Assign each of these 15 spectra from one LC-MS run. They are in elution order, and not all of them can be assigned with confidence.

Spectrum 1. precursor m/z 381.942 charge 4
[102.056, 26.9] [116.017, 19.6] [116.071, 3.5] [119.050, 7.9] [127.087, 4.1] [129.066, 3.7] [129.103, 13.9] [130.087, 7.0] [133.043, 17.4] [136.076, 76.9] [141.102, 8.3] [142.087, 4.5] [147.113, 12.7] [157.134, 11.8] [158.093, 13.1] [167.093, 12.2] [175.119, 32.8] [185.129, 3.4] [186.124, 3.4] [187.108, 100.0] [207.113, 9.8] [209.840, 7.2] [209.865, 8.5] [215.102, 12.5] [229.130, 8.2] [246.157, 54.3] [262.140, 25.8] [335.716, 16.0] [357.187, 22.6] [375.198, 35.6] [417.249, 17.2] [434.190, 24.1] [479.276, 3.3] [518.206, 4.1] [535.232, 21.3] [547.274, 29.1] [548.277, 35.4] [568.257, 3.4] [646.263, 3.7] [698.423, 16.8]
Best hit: [+57.0215]-KKEALAYEC[+57.0215]EAR, 0.50; alternatively KK[+57.0215]EALAYEC[+57.0215]EAR, 0.10; alternatively K[+57.0215]KEALAYEC[+57.0215]EAR, 0.10; alternatively another sequence or form, 0.30
The site of the modification is ambiguous.
Fragment matches (first sequence):
ion	m/z
y1 +R	175.12
y2 +A	246.16
y3 +E	375.20
y4 +C[+57.0215]	535.23
b1 +[+57.0215]-K	186.12
b6	698.42
y1-NH3	158.09
y2-NH3	229.13
y3-H2O	357.19
y4-NH3	518.21
y5-H2O	646.26
imm E	102.06
imm C(cam)	133.04
imm Y	136.08

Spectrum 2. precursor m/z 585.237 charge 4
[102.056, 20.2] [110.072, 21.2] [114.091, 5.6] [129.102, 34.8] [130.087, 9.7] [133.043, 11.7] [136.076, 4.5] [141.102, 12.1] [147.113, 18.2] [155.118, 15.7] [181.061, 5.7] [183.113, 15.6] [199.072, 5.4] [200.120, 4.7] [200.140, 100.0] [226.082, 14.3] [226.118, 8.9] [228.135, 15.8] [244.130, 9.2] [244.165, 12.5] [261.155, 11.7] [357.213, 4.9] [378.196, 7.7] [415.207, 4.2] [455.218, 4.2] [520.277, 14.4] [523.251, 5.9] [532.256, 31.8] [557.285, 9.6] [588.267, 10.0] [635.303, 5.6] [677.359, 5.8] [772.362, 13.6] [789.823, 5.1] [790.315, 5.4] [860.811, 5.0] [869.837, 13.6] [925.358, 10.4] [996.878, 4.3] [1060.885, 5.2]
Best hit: NIENEC[+57.0215]NC[+57.0215]EHEHHDYLN[-17.0265]K, 0.70; alternatively another sequence or form, 0.30
Fragment matches:
ion	m/z
y1 +K	147.11
y2 +N[-17.0265]	244.13
y3 +L	357.21
y4 +Y	520.28
y5 +D	635.30
y6 +H	772.36
y7^2 +H	455.22
y9^2 +HE	588.27
y12^2 +NC[+57.0215]E	789.82
y13^2 +C[+57.0215]	869.84
b2 +NI	228.14
y1-H2O	129.10
y1-NH3	130.09
y2-H2O	226.12
y14-H2O^2	925.36
a2	200.14
imm E	102.06
imm H	110.07
imm C(cam)	133.04
imm Y	136.08

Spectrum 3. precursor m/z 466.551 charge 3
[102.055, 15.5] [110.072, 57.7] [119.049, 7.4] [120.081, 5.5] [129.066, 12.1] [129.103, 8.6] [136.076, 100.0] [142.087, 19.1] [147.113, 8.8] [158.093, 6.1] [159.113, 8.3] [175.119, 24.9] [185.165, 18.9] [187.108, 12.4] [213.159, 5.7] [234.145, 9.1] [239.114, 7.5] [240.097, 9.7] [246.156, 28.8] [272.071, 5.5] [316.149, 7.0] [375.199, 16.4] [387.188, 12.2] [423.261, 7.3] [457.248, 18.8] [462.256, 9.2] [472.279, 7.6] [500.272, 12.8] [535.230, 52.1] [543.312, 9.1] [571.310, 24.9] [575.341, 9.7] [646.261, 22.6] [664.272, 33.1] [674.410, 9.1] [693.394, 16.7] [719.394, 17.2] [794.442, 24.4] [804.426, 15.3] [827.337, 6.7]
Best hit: K[+58.0055]EALAYEC[+57.0215]EAR, 0.70; alternatively another sequence or form, 0.30
Fragment matches:
ion	m/z
y1 +R	175.12
y2 +A	246.16
y3 +E	375.20
y4 +C[+57.0215]	535.23
y5 +E	664.27
y6 +Y	827.34
b2 +K[+58.0055]E	316.15
b3 +A	387.19
b4 +L	500.27
b5 +A	571.31
y1-NH3	158.09
y5-H2O	646.26
a1	159.11
a4	472.28
a5	543.31
imm E	102.06
imm Y	136.08

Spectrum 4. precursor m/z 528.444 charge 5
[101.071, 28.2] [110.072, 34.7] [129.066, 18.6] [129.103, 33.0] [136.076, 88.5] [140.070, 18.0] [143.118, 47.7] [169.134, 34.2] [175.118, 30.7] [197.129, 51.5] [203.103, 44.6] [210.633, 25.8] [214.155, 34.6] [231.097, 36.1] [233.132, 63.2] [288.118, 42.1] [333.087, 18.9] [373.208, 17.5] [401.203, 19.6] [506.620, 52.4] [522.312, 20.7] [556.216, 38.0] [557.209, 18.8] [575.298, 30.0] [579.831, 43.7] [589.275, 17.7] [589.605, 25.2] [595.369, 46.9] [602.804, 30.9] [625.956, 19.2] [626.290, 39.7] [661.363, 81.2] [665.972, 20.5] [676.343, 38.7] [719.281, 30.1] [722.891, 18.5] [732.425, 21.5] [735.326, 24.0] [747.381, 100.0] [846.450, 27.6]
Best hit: TEGLQDTQTHYC[+57.0215]PGC[+57.0215]TH[+57.0215]GIIHR, 0.20; alternatively TEGLQDTQTH[+57.0215]YC[+57.0215]PGC[+57.0215]THGIIHR, 0.05; alternatively another sequence or form, 0.75
The site of the modification is ambiguous.
Fragment matches (first sequence):
ion	m/z
y1 +R	175.12
y5	595.37
y10^2	602.80
y14^3	589.28
b2 +TE	231.10
b3 +G	288.12
b4 +L	401.20
a2	203.10
a4	373.21
imm Q	101.07
imm H	110.07
imm Y	136.08
y14^3 iso1	589.61

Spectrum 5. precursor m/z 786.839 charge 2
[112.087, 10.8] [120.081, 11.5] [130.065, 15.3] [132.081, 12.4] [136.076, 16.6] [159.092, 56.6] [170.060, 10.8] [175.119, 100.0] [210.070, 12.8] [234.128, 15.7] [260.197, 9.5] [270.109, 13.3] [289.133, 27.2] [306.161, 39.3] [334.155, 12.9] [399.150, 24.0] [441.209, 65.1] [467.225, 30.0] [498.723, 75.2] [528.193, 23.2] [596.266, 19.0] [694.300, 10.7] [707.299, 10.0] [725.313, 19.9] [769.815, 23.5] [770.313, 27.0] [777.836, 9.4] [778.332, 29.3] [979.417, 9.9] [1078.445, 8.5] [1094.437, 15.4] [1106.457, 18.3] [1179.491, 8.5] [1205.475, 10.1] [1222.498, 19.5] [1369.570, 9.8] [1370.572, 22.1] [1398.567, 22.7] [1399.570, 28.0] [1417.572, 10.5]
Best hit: WFQN[+0.9840]DREEYER, 0.99
Calculated mass: 1571.6641 Da; Bonds covered: 7 of 10; Protein's organism: Clostridioides difficile; Stretches of unproven order: W1-F2, Q3-N4, Y9-E10
Fragment matches:
ion	m/z
y1 +R	175.12
y3 +YE	467.23
y4 +E	596.27
y5 +E	725.31
y6^2 +R	441.21
y7^2 +D	498.72
b2 +WF	334.16
b8	1106.46
b10 +YE	1398.57
y5-H2O	707.30
y7-NH3	979.42
y8-NH3	1094.44
y9-NH3	1222.50
y10-NH3	1369.57
a2	306.16
a10	1370.57
prec-H2O^2	777.84
prec-NH3^2	778.33
imm R-NH3	112.09
imm F	120.08
imm Y	136.08
imm W	159.09
b10 iso1	1399.57

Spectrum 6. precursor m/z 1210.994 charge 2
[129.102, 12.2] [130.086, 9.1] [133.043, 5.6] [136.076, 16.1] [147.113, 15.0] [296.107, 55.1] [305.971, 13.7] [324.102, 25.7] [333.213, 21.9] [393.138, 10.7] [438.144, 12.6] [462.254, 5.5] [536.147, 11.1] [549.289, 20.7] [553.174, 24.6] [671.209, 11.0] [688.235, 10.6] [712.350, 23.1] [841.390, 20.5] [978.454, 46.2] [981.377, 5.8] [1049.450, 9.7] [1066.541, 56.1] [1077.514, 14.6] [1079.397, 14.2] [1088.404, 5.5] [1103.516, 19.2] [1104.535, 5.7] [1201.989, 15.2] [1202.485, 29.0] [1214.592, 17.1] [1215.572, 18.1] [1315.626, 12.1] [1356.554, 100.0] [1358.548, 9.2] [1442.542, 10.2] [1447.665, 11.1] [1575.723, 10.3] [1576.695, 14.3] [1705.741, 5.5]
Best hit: C[+57.0215]YNDYEEMTHVHEYSESVK selected as M+1, 0.99
Calculated mass: 2418.9733 Da; Bonds covered: 14 of 18; Protein's organism: Clostridioides difficile; Stretches of unproven order: C1-Y2, Y5-E6, E7-M8, S17-V18
Fragment matches:
ion	m/z
y1 +K	147.11
y3 +SV	333.21
y4 +E	462.25
y5 +S	549.29
y6 +Y	712.35
y7 +E	841.39
y8 +H	978.45
y9 +V	1077.51
y10 +H	1214.59
y11 +T	1315.63
y13 +EM	1575.72
b2 +C[+57.0215]Y	324.10
b3 +N	438.14
b4 +D	553.17
b11	1442.54
y1-H2O	129.10
y1-NH3	130.09
b4-NH3	536.15
b17-NH3^2	1079.40
a1	133.04
a2	296.11
prec-NH3^2	1201.99
internal-YND	393.14
imm Y	136.08
prec-NH3^2 iso1	1202.49

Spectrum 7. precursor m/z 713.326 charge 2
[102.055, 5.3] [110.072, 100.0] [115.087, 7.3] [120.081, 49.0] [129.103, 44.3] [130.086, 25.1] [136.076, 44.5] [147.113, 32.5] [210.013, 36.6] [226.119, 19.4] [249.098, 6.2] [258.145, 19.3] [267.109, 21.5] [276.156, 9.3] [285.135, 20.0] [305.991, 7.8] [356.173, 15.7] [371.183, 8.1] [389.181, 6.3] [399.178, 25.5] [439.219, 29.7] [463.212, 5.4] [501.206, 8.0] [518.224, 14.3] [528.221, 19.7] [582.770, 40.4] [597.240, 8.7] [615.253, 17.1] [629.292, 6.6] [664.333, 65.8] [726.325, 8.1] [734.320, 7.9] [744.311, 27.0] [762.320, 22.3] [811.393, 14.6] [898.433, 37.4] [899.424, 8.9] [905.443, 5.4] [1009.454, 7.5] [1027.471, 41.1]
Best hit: [+43.0058]-AFHESFPQYEK, 0.85; alternatively another sequence or form, 0.15
Calculated mass: 1424.6361 Da; Bonds covered: 8 of 10; Protein's organism: Clostridioides difficile; Stretches of unproven order: A1-F2, P7-Q8
Fragment matches:
ion	m/z
y1 +K	147.11
y2 +E	276.16
y3 +Y	439.22
y5 +PQ	664.33
y6 +F	811.39
y7 +S	898.43
y8 +E	1027.47
y9^2 +H	582.77
b3 +[+43.0058]-AFH	399.18
b4 +E	528.22
b5 +S	615.25
b6 +F	762.32
y1-H2O	129.10
y1-NH3	130.09
y2-H2O	258.15
b5-H2O	597.24
b6-H2O	744.31
a3	371.18
internal-PQ	226.12
internal-HE-H2O	249.10
internal-HE	267.11
internal-FH	285.14
internal-PQY	389.18
internal-PQYE	518.22
imm E	102.06
imm H	110.07
imm F	120.08
imm Y	136.08

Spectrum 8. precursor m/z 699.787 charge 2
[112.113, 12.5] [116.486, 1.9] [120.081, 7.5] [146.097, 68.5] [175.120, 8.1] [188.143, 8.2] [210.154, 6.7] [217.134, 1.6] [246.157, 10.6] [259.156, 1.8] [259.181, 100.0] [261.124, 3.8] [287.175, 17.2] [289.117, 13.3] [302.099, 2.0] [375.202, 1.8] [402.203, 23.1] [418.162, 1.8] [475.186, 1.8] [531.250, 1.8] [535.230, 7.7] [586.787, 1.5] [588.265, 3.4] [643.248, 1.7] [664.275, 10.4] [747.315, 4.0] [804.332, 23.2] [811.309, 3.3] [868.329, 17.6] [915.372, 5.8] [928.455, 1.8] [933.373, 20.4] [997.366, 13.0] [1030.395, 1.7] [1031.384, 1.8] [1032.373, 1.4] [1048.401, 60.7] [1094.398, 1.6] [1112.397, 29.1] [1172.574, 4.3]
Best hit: [+26.0157]-LFDEGM[+15.9949]EC[+57.0215]EAR, 0.75; alternatively another sequence or form, 0.25
Fragment matches:
ion	m/z
y1 +R	175.12
y2 +A	246.16
y3 +E	375.20
y4 +C[+57.0215]	535.23
y5 +E	664.28
y6 +M[+15.9949]	811.31
y7 +G	868.33
y8 +E	997.37
y9 +D	1112.40
b2 +[+26.0157]-LF	287.18
b3 +D	402.20
b4 +E	531.25
b5 +G	588.27
y6-CH4SO	747.32
y7-CH4SO	804.33
y8-CH4SO	933.37
y9-CH4SO	1048.40
y9-H2O	1094.40
a1	112.11
a2	259.18
internal-DEG	302.10
imm F	120.08

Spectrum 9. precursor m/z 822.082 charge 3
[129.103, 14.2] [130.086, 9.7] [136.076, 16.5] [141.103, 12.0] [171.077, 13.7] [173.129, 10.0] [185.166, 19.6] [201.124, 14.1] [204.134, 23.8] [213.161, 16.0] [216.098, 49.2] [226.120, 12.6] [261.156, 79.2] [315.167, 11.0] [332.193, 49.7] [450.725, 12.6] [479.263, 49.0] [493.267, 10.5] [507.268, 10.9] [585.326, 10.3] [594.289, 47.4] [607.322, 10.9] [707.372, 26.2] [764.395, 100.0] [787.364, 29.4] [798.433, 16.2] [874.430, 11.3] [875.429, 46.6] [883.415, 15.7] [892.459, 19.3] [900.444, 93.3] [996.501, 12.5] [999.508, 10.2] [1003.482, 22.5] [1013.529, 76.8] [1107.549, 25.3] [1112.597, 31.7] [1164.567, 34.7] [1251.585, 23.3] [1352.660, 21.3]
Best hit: not identified

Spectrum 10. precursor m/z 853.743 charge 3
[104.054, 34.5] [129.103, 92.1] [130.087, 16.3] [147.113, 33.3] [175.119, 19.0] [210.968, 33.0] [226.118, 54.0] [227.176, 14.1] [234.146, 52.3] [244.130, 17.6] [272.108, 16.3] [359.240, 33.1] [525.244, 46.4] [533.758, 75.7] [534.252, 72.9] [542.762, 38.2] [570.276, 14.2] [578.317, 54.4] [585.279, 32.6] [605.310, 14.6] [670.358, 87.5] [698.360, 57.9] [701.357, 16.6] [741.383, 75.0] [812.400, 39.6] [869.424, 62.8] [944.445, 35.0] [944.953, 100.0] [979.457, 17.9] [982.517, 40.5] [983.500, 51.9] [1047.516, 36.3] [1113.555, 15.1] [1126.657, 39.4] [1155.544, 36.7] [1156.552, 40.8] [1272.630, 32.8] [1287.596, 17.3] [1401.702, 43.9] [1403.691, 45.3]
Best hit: RENANINGNTAMGTMLQYGSTVSK selected as M+2, 0.95
Calculated mass: 2556.2061 Da; Bonds covered: 12 of 23; Protein's organism: Clostridioides difficile; Stretches of unproven order: R1-N5, N9-T10, M12-T14, L16-Q17, G19-V22
Fragment matches:
ion	m/z
y1 +K	147.11
y2 +S	234.15
y6	578.32
y7 +Y	741.38
y9 +LQ	982.52
y10 +M	1113.56
b5	585.28
b6 +I	698.36
b7 +N	812.40
b8 +G	869.42
b10^2 +NT	542.76
b11 +A	1155.54
y1-H2O	129.10
y1-NH3	130.09
b10-H2O^2	533.76
b10-NH3^2	534.25
imm M	104.05
b11 iso1	1156.55

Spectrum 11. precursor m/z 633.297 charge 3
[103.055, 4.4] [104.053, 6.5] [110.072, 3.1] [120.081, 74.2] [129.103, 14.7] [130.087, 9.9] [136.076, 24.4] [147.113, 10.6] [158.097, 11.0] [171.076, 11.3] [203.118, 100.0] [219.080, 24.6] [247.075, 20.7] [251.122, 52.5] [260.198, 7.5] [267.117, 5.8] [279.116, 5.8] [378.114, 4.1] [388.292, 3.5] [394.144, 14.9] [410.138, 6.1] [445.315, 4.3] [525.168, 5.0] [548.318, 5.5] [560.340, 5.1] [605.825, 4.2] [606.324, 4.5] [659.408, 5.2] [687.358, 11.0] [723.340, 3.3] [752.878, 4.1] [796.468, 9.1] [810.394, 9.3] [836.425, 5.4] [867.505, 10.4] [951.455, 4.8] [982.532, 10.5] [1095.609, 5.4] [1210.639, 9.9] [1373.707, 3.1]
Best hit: FMDMYDLDAHVDK[+57.0215]IK, 0.70; alternatively another sequence or form, 0.30
Fragment matches:
ion	m/z
y1 +K	147.11
y2 +I	260.20
y3 +K[+57.0215]	445.32
y4 +D	560.34
y5 +V	659.41
y6 +H	796.47
y7 +A	867.51
y8 +D	982.53
y9 +L	1095.61
y10 +D	1210.64
y10^2	605.83
y11 +Y	1373.71
y11^2	687.36
y12^2 +M	752.88
y13^2 +D	810.39
b2 +FM	279.12
b3 +D	394.14
y1-H2O	129.10
y1-NH3	130.09
a2	251.12
internal-MD-CO	219.08
internal-MD	247.08
internal-MDM	378.11
internal-DMY	410.14
internal-DMYD	525.17
imm M	104.05
imm H	110.07
imm F	120.08
imm Y	136.08
y10^2 iso1	606.32

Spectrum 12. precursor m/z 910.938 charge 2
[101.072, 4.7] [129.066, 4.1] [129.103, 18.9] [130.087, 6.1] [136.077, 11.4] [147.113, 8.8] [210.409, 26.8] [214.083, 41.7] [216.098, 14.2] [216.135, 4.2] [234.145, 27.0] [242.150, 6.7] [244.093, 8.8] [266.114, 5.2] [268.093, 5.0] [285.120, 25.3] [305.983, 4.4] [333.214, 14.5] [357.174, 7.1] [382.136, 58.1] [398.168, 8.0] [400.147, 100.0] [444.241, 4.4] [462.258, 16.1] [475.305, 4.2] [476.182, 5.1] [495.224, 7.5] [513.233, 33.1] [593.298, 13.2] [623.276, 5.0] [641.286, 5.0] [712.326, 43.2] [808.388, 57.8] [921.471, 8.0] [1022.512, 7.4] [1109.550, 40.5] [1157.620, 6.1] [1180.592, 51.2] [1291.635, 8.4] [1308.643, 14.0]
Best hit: [+27.9949]-QGADLQASTISQMEVSK, 0.85; alternatively another sequence or form, 0.15
Calculated mass: 1819.8622 Da; Bonds covered: 14 of 16; Protein's organism: Clostridioides difficile; Stretches of unproven order: Q1-G2, S11-Q12
Fragment matches:
ion	m/z
y1 +K	147.11
y2 +S	234.15
y3 +V	333.21
y4 +E	462.26
y5 +M	593.30
y7 +SQ	808.39
y8 +I	921.47
y9 +T	1022.51
y10 +S	1109.55
y11 +A	1180.59
y12 +Q	1308.64
b2 +[+27.9949]-QG	214.08
b3 +A	285.12
b4 +D	400.15
b5 +L	513.23
b6 +Q	641.29
b7 +A	712.33
y1-H2O	129.10
y1-NH3	130.09
y2-H2O	216.14
y4-H2O	444.24
y12-NH3	1291.64
b3-NH3	268.09
b4-H2O	382.14
b5-H2O	495.22
b6-H2O	623.28
a1	129.07
internal-SQ	216.10
internal-LQ	242.15
internal-GAD	244.09
internal-DLQ	357.17
internal-SQME	476.18
imm Q	101.07

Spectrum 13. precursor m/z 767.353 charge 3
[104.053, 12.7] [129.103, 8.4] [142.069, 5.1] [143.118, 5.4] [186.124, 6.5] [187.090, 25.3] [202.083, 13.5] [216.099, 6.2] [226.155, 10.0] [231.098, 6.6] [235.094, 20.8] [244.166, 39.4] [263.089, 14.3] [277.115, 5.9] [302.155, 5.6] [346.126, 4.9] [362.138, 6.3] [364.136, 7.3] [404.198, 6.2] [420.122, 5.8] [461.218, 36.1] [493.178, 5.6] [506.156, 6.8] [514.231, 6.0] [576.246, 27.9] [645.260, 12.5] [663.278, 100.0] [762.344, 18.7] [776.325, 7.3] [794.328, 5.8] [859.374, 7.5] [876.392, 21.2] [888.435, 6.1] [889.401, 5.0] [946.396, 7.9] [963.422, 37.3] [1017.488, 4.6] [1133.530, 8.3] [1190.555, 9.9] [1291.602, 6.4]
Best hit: MMTEMGLLTTGGLSNVSN[+0.9840]GC[+57.0215]PK selected as M+1, 0.90
Calculated mass: 2298.0364 Da; Bonds covered: 15 of 21; Protein's organism: Clostridioides difficile; Stretches of unproven order: M5-L7, L8-T9, G12-L13, P21-K22
Fragment matches:
ion	m/z
y2 +PK	244.17
y3 +C[+57.0215]	404.20
y4 +G	461.22
y5 +N[+0.9840]	576.25
y6 +S	663.28
y7 +V	762.34
y8 +N	876.39
y9 +S	963.42
y11 +GL	1133.53
y12 +G	1190.56
y13 +T	1291.60
b2 +MM	263.09
b3 +T	364.14
b4 +E	493.18
b7 +MGL	794.33
y1-H2O	129.10
y2-H2O	226.16
y6-H2O	645.26
y9-NH3	946.40
b3-H2O	346.13
b8-H2O	889.40
a2	235.09
internal-SN	202.08
internal-TGG	216.10
internal-TE	231.10
internal-MGL	302.16
internal-MTE	362.14
internal-SN[+0.9840]GC[+57.0215]	420.12
imm M	104.05

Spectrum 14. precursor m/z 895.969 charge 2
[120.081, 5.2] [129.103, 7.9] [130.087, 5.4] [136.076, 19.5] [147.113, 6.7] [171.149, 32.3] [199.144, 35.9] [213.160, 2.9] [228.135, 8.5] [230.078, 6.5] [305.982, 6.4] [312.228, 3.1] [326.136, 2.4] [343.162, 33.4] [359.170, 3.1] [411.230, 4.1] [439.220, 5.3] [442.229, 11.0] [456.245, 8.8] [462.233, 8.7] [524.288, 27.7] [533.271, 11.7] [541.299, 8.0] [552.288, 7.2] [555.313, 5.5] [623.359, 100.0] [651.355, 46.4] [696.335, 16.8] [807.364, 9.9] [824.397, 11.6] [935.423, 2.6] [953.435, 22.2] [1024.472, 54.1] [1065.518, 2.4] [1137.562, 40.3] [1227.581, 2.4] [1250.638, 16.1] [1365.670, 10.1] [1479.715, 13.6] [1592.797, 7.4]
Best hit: VVINDLLAEQYAN[-17.0265]AFK, 0.70; alternatively another sequence or form, 0.30
Fragment matches:
ion	m/z
y1 +K	147.11
y4 +N[-17.0265]AF	462.23
y5 +A	533.27
y6 +Y	696.34
y7 +Q	824.40
y8 +E	953.44
y9 +A	1024.47
y10 +L	1137.56
y11 +L	1250.64
y12 +D	1365.67
y13 +N	1479.72
y14 +I	1592.80
b2 +VV	199.14
b3 +I	312.23
b5 +ND	541.30
y1-H2O	129.10
y1-NH3	130.09
y7-NH3	807.36
y8-H2O	935.42
a2	171.15
internal-VI	213.16
internal-IN	228.14
internal-ND	230.08
internal-IND	343.16
internal-VIND	442.23
internal-INDL	456.25
imm F	120.08
imm Y	136.08

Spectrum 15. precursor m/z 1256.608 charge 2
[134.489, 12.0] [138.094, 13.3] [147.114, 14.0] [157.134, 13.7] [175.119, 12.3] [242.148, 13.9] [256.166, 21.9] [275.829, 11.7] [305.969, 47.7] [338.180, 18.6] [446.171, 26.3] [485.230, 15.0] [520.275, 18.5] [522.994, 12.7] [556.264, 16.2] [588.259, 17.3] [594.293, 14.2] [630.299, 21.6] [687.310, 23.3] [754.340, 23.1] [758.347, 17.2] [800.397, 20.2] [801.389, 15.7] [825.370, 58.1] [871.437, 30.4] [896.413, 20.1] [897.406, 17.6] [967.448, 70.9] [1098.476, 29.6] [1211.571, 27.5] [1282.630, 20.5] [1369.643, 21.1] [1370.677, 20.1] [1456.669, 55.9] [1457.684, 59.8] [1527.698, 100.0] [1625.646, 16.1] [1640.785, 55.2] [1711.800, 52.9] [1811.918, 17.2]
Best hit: AIAMGADAVAIASSALMAAAC[+57.0215]QQYR selected as M+1, 0.99
Calculated mass: 2510.2080 Da; Bonds covered: 16 of 24; Protein's organism: Clostridioides difficile; Stretches of unproven order: A1-A3, M4-D7, A8-V9, S14-A15
Fragment matches:
ion	m/z
y1 +R	175.12
y2 +Y	338.18
y4 +QQ	594.29
y5 +C[+57.0215]	754.34
y6 +A	825.37
y7 +A	896.41
y8 +A	967.45
y9 +M	1098.48
y10 +L	1211.57
y12 +SA	1369.64
y13 +S	1456.67
y14 +A	1527.70
y15 +I	1640.79
y16 +A	1711.80
b3 +AIA	256.17
b7	630.30
b9 +AV	800.40
b10 +A	871.44
b15-H2O	1282.63
a2	157.13
internal-AVA	242.15
y13 iso1	1457.68

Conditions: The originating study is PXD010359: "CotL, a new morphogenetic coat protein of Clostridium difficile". The sample was obtained from Clostridioides difficile 630. The digesting enzyme was trypsin. Spectra were acquired by HCD fragmentation; the instrument was Q Exactive HF.